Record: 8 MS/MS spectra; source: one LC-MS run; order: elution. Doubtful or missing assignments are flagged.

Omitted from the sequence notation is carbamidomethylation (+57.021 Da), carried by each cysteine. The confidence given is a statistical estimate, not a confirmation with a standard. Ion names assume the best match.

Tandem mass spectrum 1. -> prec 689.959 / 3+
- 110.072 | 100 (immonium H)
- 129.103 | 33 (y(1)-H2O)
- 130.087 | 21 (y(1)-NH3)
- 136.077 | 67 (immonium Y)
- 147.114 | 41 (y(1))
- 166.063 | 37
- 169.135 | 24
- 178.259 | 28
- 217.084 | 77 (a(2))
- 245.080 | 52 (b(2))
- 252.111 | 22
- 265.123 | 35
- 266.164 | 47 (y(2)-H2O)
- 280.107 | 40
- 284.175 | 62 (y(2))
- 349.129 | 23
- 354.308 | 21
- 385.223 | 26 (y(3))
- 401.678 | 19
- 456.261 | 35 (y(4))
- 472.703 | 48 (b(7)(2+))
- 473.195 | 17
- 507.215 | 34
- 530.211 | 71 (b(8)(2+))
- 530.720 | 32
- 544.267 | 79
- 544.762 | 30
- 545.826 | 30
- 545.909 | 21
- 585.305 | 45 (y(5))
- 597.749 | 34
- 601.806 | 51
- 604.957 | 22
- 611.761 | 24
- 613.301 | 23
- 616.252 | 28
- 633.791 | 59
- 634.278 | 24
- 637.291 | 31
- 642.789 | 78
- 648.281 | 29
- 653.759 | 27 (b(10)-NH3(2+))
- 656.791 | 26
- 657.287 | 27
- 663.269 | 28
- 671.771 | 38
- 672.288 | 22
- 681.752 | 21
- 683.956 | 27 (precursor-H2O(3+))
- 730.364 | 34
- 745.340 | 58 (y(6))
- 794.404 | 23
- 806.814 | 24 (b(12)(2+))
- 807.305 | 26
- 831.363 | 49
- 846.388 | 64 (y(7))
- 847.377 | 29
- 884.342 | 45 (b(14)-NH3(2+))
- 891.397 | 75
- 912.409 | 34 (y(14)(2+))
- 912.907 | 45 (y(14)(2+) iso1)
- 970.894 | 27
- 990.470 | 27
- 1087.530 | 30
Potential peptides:
* DEYERHNS(fo)YTCEATHK, 0.90
Calculated monoisotopic mass: 2066.8388 Da
Measured neutral mass: 2066.855 Da
Order not fixed by the main ion series: D1-E2, Y3-N7

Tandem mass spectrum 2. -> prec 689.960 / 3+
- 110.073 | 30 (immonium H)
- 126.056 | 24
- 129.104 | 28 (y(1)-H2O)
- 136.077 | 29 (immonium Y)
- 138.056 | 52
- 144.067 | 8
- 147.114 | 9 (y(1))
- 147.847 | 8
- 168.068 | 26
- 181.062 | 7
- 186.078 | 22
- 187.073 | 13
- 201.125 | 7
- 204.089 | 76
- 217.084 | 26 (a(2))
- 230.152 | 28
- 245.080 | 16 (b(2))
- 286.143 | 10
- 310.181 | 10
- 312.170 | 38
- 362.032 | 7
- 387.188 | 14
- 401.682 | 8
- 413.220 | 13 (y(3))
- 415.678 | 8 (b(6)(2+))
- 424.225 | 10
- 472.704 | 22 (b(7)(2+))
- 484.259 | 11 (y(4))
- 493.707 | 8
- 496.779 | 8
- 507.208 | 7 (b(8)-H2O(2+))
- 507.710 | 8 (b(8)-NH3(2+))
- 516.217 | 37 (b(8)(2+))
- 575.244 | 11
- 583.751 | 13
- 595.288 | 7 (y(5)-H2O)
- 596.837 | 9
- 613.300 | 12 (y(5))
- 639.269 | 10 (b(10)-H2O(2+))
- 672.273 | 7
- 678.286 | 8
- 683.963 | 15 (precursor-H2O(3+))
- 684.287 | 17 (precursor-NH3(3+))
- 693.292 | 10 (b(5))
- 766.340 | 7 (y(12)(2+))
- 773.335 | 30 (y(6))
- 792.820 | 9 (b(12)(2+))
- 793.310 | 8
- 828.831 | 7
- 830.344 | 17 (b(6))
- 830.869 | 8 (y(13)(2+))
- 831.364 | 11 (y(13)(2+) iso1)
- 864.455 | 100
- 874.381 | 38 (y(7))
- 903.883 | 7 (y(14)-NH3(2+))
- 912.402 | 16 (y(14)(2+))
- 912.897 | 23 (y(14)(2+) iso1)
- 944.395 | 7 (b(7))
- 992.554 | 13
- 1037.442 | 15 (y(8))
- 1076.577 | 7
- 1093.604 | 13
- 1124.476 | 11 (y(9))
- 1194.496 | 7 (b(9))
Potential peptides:
* DEYERHNSYTCEAT(fo)HK, 0.45
* DEYERHNSYTCEATHK(fo), 0.15
* another sequence or form, 0.40
Too few site-determining ions to place the modification firmly.
Measured neutral mass: 2066.858 Da

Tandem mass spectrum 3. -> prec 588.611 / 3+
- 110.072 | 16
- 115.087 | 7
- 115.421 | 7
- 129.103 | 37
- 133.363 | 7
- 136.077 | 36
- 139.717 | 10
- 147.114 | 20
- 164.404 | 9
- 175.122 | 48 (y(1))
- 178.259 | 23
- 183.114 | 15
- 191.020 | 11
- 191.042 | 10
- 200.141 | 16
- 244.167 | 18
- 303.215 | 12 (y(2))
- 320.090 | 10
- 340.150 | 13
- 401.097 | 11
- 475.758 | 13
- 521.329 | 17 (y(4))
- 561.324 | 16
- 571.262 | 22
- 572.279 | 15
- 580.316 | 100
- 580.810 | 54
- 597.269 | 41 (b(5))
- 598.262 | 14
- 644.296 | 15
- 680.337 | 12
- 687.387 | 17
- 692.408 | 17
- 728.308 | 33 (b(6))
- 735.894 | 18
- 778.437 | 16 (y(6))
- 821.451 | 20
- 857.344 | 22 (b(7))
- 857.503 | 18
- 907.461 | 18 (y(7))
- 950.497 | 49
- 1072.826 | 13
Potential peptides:
* (fo)-RPAEDMEEEQAFKR, 0.30
* another sequence or form, 0.70
Measured neutral mass: 1762.811 Da

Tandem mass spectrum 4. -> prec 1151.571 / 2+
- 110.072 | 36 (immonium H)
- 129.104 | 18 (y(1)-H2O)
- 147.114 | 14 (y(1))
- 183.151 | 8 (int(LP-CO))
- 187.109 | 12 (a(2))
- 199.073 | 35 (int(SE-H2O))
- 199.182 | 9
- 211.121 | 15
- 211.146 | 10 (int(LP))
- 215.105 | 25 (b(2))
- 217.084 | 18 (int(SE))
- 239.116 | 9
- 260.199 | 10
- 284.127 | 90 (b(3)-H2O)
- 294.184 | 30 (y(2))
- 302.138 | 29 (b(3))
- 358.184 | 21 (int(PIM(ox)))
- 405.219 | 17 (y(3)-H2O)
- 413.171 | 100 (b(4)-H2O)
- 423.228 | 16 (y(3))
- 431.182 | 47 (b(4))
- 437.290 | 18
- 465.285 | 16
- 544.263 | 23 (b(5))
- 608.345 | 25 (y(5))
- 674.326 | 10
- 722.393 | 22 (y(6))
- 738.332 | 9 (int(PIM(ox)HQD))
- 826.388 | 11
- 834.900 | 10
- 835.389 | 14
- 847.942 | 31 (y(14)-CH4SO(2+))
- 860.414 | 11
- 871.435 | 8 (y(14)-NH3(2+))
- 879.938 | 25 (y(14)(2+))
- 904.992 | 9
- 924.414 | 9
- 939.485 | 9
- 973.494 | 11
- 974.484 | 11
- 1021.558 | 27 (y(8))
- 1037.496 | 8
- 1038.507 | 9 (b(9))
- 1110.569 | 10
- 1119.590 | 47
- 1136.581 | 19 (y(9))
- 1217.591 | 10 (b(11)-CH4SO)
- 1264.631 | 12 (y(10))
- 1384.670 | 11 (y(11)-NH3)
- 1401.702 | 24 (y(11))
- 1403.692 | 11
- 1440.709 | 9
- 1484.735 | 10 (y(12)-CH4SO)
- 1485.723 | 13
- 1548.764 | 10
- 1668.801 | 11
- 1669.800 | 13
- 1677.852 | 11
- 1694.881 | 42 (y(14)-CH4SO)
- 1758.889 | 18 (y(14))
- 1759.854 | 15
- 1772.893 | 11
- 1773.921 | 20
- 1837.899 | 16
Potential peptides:
* (fo)-SVSELPIM(ox)HQDWLNGKEFK, 0.80
* S(fo)VSELPIM(ox)HQDWLNGKEFK, 0.05
* another sequence or form, 0.15
Too few site-determining ions to place the modification firmly.
Measured neutral mass: 2301.127 Da

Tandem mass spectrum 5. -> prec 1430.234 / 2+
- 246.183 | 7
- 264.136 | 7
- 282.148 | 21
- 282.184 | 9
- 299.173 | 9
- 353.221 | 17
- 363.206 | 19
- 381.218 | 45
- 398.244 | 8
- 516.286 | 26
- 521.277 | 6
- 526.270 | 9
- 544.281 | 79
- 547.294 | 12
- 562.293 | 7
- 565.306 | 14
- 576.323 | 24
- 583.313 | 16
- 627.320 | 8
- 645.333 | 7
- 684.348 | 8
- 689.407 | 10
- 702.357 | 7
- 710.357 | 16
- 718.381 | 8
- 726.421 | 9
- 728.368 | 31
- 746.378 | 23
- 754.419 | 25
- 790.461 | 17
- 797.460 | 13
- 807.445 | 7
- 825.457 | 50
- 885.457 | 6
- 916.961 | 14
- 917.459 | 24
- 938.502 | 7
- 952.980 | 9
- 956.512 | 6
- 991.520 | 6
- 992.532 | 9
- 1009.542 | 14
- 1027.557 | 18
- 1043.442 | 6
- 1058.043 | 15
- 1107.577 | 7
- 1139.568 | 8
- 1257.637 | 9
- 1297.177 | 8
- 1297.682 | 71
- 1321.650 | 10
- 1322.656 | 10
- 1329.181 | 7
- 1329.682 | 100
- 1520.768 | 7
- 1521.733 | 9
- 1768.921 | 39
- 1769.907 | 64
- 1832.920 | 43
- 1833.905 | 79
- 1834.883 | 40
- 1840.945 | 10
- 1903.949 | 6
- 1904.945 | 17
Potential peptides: no reliable match
Measured neutral mass: 2858.453 Da

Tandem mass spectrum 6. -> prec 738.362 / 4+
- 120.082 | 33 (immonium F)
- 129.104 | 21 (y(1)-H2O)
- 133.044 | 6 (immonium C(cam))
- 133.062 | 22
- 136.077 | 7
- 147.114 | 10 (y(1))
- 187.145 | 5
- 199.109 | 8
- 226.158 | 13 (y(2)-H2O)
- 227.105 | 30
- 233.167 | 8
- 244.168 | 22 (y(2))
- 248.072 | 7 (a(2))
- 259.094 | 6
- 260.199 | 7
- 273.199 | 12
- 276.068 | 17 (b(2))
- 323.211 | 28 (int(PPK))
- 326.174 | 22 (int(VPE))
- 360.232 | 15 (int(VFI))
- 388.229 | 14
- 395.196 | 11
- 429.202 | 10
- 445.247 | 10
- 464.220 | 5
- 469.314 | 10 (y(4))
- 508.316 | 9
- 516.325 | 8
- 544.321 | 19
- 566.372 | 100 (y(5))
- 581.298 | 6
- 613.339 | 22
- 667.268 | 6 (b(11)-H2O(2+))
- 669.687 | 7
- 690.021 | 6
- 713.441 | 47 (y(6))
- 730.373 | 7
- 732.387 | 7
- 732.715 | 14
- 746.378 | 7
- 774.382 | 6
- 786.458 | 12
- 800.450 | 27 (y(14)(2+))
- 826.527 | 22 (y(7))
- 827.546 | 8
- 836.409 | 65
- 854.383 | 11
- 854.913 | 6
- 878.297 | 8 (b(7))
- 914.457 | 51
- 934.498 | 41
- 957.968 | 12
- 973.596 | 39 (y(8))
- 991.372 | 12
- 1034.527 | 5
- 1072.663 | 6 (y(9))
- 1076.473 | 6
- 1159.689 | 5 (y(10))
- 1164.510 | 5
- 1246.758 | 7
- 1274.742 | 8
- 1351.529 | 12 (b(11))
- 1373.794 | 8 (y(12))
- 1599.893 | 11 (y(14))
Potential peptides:
* DCGCKPCICTVPEVS(fo)SVFIFPPKPK, 0.75
* DCGCKPCICTVPEVSS(fo)VFIFPPKPK, 0.15
Too few site-determining ions to place the modification firmly.
Measured neutral mass: 2949.419 Da

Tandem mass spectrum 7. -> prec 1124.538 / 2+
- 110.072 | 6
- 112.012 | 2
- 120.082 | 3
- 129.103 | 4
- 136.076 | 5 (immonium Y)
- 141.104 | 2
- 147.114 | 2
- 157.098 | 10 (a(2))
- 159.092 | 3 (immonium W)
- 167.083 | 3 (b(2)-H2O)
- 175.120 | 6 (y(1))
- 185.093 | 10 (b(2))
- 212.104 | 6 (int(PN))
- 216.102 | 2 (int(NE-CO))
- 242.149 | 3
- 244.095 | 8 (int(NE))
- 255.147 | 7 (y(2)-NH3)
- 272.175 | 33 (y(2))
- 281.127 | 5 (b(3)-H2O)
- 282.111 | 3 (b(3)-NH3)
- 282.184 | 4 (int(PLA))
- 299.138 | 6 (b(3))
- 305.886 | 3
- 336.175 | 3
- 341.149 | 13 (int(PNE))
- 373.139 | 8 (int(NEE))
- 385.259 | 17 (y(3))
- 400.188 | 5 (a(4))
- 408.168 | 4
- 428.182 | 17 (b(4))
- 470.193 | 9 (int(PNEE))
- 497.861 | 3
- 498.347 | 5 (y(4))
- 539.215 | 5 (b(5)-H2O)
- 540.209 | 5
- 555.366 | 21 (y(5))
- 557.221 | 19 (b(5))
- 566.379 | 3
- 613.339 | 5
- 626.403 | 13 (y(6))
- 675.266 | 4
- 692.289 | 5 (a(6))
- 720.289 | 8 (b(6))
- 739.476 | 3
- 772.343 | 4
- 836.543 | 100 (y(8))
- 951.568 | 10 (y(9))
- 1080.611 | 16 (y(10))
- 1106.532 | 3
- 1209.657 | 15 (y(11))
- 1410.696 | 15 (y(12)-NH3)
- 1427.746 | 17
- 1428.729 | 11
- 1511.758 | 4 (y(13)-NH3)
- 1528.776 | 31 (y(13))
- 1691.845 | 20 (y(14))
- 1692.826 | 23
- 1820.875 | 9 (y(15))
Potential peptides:
* SPNEEYTW(diox)EEDPLAGIIPR, 0.90
Calculated monoisotopic mass: 2247.0332 Da
Measured neutral mass: 2247.061 Da
Order not fixed by the main ion series: S1-P2, T7-W8, P12-L13

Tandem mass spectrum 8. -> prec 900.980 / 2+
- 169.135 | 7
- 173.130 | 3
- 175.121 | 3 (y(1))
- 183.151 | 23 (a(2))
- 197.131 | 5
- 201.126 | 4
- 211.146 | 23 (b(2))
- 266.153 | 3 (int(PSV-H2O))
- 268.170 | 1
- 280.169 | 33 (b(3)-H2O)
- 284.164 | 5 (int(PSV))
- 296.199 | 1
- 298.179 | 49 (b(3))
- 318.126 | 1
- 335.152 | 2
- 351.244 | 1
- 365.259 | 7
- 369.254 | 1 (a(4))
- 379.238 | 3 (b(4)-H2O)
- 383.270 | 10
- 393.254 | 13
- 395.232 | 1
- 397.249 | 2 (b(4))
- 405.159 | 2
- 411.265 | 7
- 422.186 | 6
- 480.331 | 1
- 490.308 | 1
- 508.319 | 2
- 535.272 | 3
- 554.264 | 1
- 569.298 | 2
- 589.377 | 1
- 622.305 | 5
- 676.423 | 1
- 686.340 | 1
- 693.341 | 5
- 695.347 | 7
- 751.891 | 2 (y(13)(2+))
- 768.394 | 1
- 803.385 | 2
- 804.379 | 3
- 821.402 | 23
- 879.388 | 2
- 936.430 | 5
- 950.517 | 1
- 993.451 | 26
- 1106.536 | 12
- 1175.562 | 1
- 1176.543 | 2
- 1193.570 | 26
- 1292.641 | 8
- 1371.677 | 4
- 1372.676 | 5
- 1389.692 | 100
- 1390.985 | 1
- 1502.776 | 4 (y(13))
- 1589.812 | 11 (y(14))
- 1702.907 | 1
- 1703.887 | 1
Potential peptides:
* LPSVEENKNLVSPAM(ox)R with an M+1 precursor, 0.40
* PLLSPEERDIERSMK with an M+1 precursor, 0.15
* another sequence or form, 0.45
More than one peptide fits the precursor and some of the fragments.
Measured neutral mass: 1799.945 Da (M+1 peak)

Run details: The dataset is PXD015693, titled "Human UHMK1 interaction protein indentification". Taxonomy: Homo sapiens. Enzymatic digestion was performed using trypsin. These are HCD spectra.